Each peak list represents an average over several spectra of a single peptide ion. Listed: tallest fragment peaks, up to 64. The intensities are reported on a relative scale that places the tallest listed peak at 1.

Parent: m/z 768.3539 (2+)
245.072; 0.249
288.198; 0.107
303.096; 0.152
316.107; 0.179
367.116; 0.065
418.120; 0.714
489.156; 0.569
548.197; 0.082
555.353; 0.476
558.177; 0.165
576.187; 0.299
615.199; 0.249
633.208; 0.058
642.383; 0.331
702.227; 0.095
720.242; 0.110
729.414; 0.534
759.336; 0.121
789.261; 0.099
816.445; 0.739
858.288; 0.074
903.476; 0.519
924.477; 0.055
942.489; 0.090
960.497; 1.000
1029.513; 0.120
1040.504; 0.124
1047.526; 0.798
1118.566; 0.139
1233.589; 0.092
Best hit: (ac)-MEDASGSSSSPAVLR, probability 99%
Mods: acetylation on the N-terminus
Elemental formula: C61H102N18O26S
Monoisotopic mass: 1534.6933 Da
Intensity explained: 96%
Bond coverage: 10 of 14
Stretches of unproven order: M1-E2, P11-V13, L14-R15
Peak annotations: 960.497 (y10), 1047.526 (y11), 816.445 (y8), 418.120 (b3), 489.156 (b4), 729.414 (y7), 903.476 (y9), 555.353 (y5), 642.383 (y6), 576.187 (b5), 245.072 (internal ED), 615.199 (b6-H2O), 316.107 (internal EDA), 558.177 (b5-H2O), 303.096 (b2), 1118.566 (y12), 759.336 (p-H2O 2+), 1029.513 (y11-H2O), 720.242 (b7), 288.198 (y2), 789.261 (b8-H2O), 702.227 (b7-H2O), 1233.589 (y13), 942.489 (y10-H2O), 548.197 (a5), 633.208 (b6)

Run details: The biological source of the sample is Zea mays. Which fragmentation method? CID.